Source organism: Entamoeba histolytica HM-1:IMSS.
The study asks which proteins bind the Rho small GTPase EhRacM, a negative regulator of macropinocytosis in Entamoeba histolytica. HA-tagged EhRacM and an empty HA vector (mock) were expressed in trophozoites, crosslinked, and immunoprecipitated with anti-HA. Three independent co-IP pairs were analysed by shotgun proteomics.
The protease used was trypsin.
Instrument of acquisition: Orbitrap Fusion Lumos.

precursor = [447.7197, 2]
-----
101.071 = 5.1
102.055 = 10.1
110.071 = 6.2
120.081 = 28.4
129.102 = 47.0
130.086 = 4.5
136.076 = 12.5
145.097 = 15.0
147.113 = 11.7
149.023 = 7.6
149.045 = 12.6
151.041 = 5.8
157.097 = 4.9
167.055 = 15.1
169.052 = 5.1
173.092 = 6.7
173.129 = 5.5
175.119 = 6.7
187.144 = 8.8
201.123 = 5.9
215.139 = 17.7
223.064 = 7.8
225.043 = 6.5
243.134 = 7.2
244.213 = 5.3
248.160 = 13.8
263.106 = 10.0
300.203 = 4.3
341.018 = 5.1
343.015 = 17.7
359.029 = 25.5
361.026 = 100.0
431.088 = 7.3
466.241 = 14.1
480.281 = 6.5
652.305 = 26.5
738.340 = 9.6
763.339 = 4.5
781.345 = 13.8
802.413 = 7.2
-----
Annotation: y5 at 652.305, a2 at 215.139, y3 at 466.241, y6 at 781.345, immonium Y at 136.076, immonium E at 102.055, b2 at 243.134, y1 at 175.119, immonium Q at 101.071, y6-H2O at 763.339
Candidate: LEADYQR
Match confidence: 0.90
Not ruled out: none
Mods: none; Chemical formula: C38H59N11O14; Error: +0.6 ppm; Source protein: Vacuolar ATP synthase subunit E, putative (EHI_182550, C4LV36); Protein's organism: Entamoeba histolytica; Neutral mass: 893.425 Da